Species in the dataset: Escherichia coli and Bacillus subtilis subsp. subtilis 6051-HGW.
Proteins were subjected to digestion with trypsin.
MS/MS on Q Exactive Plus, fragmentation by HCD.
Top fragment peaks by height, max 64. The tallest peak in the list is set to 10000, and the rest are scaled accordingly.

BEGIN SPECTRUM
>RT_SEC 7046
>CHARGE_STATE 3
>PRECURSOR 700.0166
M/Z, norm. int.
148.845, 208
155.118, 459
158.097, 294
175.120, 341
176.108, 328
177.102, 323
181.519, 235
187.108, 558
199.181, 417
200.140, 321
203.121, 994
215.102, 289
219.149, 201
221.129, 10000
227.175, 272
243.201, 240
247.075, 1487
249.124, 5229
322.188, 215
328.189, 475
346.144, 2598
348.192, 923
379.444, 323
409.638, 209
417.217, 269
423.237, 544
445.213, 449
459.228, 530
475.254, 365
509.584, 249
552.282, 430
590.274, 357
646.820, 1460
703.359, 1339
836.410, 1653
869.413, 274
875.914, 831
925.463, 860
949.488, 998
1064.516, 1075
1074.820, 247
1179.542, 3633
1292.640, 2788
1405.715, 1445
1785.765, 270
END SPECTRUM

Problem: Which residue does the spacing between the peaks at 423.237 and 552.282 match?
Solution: The difference is 129.045, which corresponds to glutamate (E), residue mass 129.043.

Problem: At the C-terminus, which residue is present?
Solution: Arginine, symbol R.

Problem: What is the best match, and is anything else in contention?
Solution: TFVMDVLIDDLHFETFR
Est. probability: 99%

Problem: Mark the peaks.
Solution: 175.120 -> y(1), 187.108 -> int DV-CO, 199.181 -> int LI-CO, 215.102 -> int DV, 221.129 -> a(2), 227.175 -> int LI, 247.075 -> int MD, 249.124 -> b(2), 322.188 -> y(2), 328.189 -> int DVL, 346.144 -> int VMD, 348.192 -> b(3), 423.237 -> y(3), 445.213 -> int VMDV, 459.228 -> int MDVL, 475.254 -> y(7)²⁺, 552.282 -> y(4), 590.274 -> y(9)²⁺, 646.820 -> y(10)²⁺, 703.359 -> y(11)²⁺, 836.410 -> y(6), 925.463 -> y(15)²⁺, 949.488 -> y(7), 1064.516 -> y(8), 1179.542 -> y(9), 1292.640 -> y(10), 1405.715 -> y(11)

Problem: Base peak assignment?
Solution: The peak at m/z 221.129 is a(2): the first 2 residues (TF), charge 1+, minus CO.